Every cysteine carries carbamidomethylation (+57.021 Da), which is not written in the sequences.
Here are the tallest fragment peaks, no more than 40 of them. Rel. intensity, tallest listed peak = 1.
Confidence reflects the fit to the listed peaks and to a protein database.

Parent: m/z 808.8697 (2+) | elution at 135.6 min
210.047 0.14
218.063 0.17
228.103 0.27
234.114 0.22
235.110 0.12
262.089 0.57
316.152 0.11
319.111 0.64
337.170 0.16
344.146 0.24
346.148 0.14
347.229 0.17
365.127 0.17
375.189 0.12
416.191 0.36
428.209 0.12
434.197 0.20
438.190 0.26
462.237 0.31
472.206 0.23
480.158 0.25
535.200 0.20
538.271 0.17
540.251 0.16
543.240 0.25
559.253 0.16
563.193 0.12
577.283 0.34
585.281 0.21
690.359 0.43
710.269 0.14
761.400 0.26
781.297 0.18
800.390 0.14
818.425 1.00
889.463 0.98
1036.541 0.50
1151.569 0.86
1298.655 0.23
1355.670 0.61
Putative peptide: TCGFDFAGALDDLSK
Assignment confidence: weak, 50%
Not ruled out: TCGFDFAGALDDISK [weak, 50%]
Fragment assignments for the leading candidate:
* 262.089 = b2
* 316.152 = int. DLS
* 319.111 = b3
* 344.146 = int. LDD
* 347.229 = y3
* 365.127 = int. CGF
* 480.158 = int. CGFD
* 563.193 = b5-H2O
* 577.283 = y5
* 690.359 = y6
* 710.269 = b6-H2O
* 761.400 = y7
* 781.297 = b7-H2O
* 818.425 = y8
* 889.463 = y9
* 1036.541 = y10
* 1151.569 = y11
* 1355.670 = y13

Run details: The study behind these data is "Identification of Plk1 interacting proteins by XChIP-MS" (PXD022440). The sample derives from Xenopus laevis. Sample conditions: material: chromatin immunoprecipitate from sperm nuclei replicated in egg extract; extract: formaldehyde cross-linked chromatin immunoprecipitation, in-gel tryptic digest. The peptides come from proteins digested with trypsin. Data acquired on TripleTOF 4600.